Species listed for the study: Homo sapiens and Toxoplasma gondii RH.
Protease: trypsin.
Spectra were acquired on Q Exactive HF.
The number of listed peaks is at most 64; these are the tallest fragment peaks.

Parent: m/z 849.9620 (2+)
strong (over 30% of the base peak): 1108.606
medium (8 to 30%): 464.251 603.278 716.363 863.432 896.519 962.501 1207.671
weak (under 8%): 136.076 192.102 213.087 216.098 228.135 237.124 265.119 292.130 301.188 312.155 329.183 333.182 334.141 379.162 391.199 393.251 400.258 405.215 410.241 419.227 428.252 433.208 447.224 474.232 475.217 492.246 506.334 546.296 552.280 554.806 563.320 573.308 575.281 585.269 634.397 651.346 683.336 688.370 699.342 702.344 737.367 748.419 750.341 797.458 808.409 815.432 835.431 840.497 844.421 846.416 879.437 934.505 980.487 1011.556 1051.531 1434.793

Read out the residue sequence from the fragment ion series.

The uncharged mass of the precursor at m/z 849.9620 (2+) is 1697.909 Da.

Reading the y ions from the C-terminus, with water plus a proton (19.018) as the start:
y 393.251: +374.233 = a gap (residues unknown)
y 506.334: +113.083 = L/I
y 634.397: +128.063 = Q
y 797.458: +163.061 = Y
y 896.519: +99.061 = V
y 1011.556: +115.037 = D
y 1108.606: +97.050 = P
y 1207.671: +99.065 = V
y 1434.793: +227.122 = a gap that may be A + R, or L/I + N, or Q + V (this step gives no order)
From the final y ion to the whole peptide (MH+): 264.12 = a gap that may be T + Y (this step gives no order)

b series, read from the N-terminus, starting from a proton (1.007):
b2 265.119: +264.112 = a gap that may be T + Y (this step gives no order)
b 379.162: +114.043 = a gap consistent with N, or G + G
b 492.246: +113.084 = L/I
b 688.370: +196.124 = a gap that may be P + V (this step gives no order)

Together the steps give [264.112][114.043]LVPDVYQL[374.233], with each open stretch written as its mass. I and L are not distinguished.

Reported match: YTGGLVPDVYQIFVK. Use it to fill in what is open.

YT accounts for the 264.112 gap (calc. 264.111).
GG accounts for the 114.043 gap (calc. 114.043).
FVK accounts for the 374.233 gap (calc. 374.232).
Total: 1697.903 Da calculated, 1697.909 Da from the precursor.

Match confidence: 99%
Labelled peaks: imm Y at 136.076, PD internal at 213.087, TGG internal at 216.098, GGL internal at 228.135, a2 at 237.124, b2 at 265.119, YQ internal at 292.130, VPD internal at 312.155, TGGL internal at 329.183, b4 at 379.162, VYQ internal at 391.199, y3 at 393.251, YQI internal at 405.215, a5 at 464.251, b5-H2O at 474.232, PDVY internal at 475.217, b5 at 492.246, y4 at 506.334, y9-NH3^2 at 546.296, YQIF internal at 552.280, y9^2 at 554.806, b6-H2O at 573.308, PDVYQ internal at 603.278, y5 at 634.397, b7 at 688.370, PDVYQI internal at 716.363, y6 at 797.458, y7 at 896.519, y8 at 1011.556, y9 at 1108.606, y10 at 1207.671, y13 at 1434.793